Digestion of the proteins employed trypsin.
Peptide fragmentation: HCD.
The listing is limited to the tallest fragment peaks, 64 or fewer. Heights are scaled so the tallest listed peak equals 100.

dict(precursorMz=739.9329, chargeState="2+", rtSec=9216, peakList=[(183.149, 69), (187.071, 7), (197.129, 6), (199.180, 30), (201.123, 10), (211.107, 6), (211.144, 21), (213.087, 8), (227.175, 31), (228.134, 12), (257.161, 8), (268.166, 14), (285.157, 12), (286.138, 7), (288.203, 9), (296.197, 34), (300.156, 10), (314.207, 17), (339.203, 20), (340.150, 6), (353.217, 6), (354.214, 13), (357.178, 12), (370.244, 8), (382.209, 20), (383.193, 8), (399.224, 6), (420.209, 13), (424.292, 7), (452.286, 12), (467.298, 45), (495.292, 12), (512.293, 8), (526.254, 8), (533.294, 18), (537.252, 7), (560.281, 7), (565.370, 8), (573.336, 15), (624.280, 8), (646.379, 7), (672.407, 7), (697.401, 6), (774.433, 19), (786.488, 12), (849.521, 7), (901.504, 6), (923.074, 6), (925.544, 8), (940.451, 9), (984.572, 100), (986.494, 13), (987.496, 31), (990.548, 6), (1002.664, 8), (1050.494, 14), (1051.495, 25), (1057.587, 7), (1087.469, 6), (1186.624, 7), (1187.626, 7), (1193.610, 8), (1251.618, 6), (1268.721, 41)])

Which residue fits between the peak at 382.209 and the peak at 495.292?
Measured gap 113.083 versus residue mass 113.084: a match to leucine or isoleucine (L/I).

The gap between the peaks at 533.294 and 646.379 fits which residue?
Delta = 113.085; match: leucine or isoleucine (L/I) (residue mass 113.084).

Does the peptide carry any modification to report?
No modification to report.

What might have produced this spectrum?
PLGGGLPLGAIIGSEK
Probability correct: 0.99
Other candidates: none

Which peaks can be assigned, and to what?
  183.15 a2+
  211.14 b2+
  228.13 internal LGG
  268.17 b3+
  285.16 internal LGGG
  339.20 internal PLGA
  354.21 a5+
  382.21 b5+
  420.21 y4+
  452.29 internal PLGAI
  467.30 a6+
  495.29 b6+
  533.29 y5+
  565.37 internal PLGAII
  646.38 y6+
  774.43 y8+
  984.57 y10+
  1268.72 y14+

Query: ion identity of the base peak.
The peak at m/z 984.572 belongs to y10+, i.e. the last 10 residues (PLGAIIGSEK), charge 1+.

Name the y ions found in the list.
y4, y5, y6, y8, y10 and y14.